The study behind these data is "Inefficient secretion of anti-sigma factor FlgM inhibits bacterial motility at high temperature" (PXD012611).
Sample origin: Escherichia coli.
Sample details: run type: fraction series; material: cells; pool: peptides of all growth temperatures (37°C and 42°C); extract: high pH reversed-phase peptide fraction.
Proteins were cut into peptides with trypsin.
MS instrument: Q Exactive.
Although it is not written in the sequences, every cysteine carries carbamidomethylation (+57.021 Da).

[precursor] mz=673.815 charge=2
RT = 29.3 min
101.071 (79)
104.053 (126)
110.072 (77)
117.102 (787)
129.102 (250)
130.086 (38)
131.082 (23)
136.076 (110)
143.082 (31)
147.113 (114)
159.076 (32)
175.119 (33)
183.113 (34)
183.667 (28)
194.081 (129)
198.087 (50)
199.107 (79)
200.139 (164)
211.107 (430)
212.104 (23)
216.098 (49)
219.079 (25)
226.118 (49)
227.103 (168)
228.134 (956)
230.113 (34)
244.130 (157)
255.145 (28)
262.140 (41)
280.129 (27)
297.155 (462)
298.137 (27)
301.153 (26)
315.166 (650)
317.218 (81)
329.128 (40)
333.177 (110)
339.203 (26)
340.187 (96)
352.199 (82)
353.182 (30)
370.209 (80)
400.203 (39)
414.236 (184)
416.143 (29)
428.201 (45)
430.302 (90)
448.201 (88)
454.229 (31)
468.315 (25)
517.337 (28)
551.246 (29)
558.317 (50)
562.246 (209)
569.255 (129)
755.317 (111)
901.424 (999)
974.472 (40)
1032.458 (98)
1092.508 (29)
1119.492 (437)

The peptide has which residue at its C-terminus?
Lysine [K].

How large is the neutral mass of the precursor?
Neutral mass = 2 × (m/z − 1.00728) = 1345.615 Da.

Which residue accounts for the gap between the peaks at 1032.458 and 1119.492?
Difference 87.034, in line with serine (S) (residue mass 87.032).

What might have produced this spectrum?
VQSMPEINDADK
Conf.: confident
Alternatives: none

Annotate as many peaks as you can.
901.424 [y8], 228.134 [b2], 315.166 [b3], 297.155 [b3-H2O], 1119.492 [y10], 211.107 [b2-NH3], 129.102 [y1-H2O], 562.246 [y5], 227.103 [int(PE)], 200.139 [a2], 244.130 [y2-H2O], 569.255 [int(PEIND)], 104.053 [immonium M], 147.113 [y1], 333.177 [y3], 1032.458 [y9], 340.187 [int(PEI)], 448.201 [y4], 101.071 [immonium Q], 199.107 [int(PE-CO)], 198.087 [int(QS-H2O)], 216.098 [int(QS)], 428.201 [b4-H2O], 262.140 [y2], 130.086 [y1-NH3], 454.229 [int(PEIN)], 551.246 [y10-H2O^2], 416.143 [int(NDAD)], 298.137 [b3-NH3], 219.079 [int(SM)]

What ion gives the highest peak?
Ion: y8. m/z: 901.424. Corresponds to the last 8 residues (PEINDADK), charge 1+.

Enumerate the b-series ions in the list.
b2 and b3.

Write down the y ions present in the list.
y1, y2, y3, y4, y5, y8, y9 and y10.